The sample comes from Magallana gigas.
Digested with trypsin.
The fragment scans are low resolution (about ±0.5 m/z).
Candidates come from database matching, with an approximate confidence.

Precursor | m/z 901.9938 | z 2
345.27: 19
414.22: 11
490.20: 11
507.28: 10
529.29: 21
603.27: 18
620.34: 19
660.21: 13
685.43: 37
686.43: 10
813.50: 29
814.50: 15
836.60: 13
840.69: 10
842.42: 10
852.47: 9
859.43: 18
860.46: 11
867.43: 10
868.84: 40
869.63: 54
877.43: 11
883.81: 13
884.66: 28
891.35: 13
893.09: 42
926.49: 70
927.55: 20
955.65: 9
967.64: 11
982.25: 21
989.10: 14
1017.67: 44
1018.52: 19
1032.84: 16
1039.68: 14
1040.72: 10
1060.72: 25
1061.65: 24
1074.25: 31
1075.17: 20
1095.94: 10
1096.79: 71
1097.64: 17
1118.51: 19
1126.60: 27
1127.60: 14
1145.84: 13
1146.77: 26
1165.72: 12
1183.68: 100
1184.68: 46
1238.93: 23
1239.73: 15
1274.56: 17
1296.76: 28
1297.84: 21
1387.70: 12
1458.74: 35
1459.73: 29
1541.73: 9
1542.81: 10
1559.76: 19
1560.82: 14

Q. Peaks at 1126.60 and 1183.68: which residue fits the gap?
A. The two peaks differ by 57.08; this matches glycine (G), residue mass 57.02.

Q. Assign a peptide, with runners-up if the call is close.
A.
1) NFGGMIGSILQGVLATPK [0.99]

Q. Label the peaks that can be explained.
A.
345.27: y(3)
490.20: b(5)-17
507.28: b(5)
529.29: y(5)
603.27: b(6)-17
620.34: b(6)
660.21: b(7)-17
685.43: y(7)
686.43: y(7) 13C
813.50: y(8)
814.50: y(8) 13C
859.43: b(9)-18
860.46: b(9)-18 13C
877.43: b(9)
893.09: parent-18^2
926.49: y(9)
927.55: y(9) 13C
1039.68: y(10)
1040.72: y(10) 13C
1118.51: b(11)
1126.60: y(11)
1127.60: y(11) 13C
1183.68: y(12)
1184.68: y(12) 13C
1274.56: b(13)
1296.76: y(13)
1297.84: y(13) 13C
1387.70: b(14)
1458.74: b(15)
1459.73: b(15) 13C
1541.73: y(16) or b(16)-18
1542.81: b(16)-17
1559.76: b(16)
1560.82: b(16) 13C

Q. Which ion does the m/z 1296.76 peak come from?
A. The peak at m/z 1296.76 comes from y(13), that is, the last 13 residues (IGSILQGVLATPK), charge 1+.

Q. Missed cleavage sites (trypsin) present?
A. No missed cleavages.

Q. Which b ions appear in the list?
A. b5, b6, b9, b11, b13, b14, b15 and b16.

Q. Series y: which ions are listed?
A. y3, y5, y7, y8, y9, y10, y11, y12 and y13.